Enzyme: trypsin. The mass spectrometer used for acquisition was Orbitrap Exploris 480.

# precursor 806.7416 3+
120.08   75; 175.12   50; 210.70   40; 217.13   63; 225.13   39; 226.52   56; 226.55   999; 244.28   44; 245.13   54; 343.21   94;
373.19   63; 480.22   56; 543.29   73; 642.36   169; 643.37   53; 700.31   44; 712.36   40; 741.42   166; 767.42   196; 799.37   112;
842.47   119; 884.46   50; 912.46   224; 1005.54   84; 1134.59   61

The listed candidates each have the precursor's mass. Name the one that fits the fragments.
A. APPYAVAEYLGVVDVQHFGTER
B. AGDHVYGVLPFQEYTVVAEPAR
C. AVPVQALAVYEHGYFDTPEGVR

Option B: AGDHVYGVLPFQEYTVVAEPAR. The matched b and y ions number 1 for A, 12 for B and 1 for C.

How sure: high
Fragment assignments: 175.12 -> y1 +R, 343.21 -> y3 +PA, 543.29 -> y5 +AE, 642.36 -> y6 +V, 741.42 -> y7 +V, 842.47 -> y8 +T, 1005.54 -> y9 +Y, 1134.59 -> y10 +E, 480.22 -> b5, 700.31 -> b7 +YG, 799.37 -> b8 +V, 912.46 -> b9 +L, 884.46 -> a9, 217.13 -> internal PF-CO, 245.13 -> internal PF, 373.19 -> internal PFQ, 120.08 -> imm(F)